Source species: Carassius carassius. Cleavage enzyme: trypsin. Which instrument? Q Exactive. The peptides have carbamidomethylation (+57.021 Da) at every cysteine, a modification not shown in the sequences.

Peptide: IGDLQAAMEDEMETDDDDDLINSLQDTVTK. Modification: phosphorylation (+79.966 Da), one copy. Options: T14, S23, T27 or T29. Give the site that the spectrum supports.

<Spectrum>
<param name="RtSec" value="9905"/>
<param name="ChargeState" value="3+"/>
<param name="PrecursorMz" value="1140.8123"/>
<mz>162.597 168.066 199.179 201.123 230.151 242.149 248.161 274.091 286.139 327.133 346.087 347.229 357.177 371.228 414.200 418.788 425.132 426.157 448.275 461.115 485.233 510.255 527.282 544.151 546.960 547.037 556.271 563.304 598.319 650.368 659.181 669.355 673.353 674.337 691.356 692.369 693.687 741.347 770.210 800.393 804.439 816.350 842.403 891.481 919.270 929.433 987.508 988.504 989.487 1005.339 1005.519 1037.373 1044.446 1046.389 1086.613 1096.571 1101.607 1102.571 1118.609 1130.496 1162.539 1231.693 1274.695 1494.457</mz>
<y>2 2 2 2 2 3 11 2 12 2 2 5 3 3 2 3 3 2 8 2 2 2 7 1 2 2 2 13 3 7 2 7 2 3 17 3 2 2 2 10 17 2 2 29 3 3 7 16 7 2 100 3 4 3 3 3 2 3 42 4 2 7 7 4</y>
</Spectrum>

For y8 at 891.481, y9 at 1005.519 and y10 at 1118.609, T14 gives a match and placement on S23 gives none. Judged by y8 at 891.481, y9 at 1005.519 and y10 at 1118.609, the fit is to T14 and not to T27. y8 at 891.481, y9 at 1005.519 and y10 at 1118.609 will fit T14 but will not fit T29. The peptide is IGDLQAAMEDEMET[+79.9663]DDDDDLINSLQDTVTK; the site is T14.

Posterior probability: 0.99
Matched peaks: y9 at 1005.519 | y10 at 1118.609 | y8 at 891.481 | y7 at 804.439 | y6 at 691.356 | y9-17 at 988.504 | y5 at 563.304 | b3 at 286.139 | y2 at 248.161 | b8 at 800.393 | y4 at 448.275 | b5 at 527.282 | y9-18 at 987.508 | b7 at 669.355 | y11 at 1231.693 | y3 at 347.229 | b10 at 1044.446 | b6 at 598.319 | y6-17 at 674.337 | b9 at 929.433 | int LQ at 242.149 | int DLQ at 357.177 | int GDLQ at 414.200 | int SL at 201.123 | y6-18 at 673.353 | int DDDD at 461.115 | int DDD at 346.087 | b5-17 at 510.255 | y2-18 at 230.151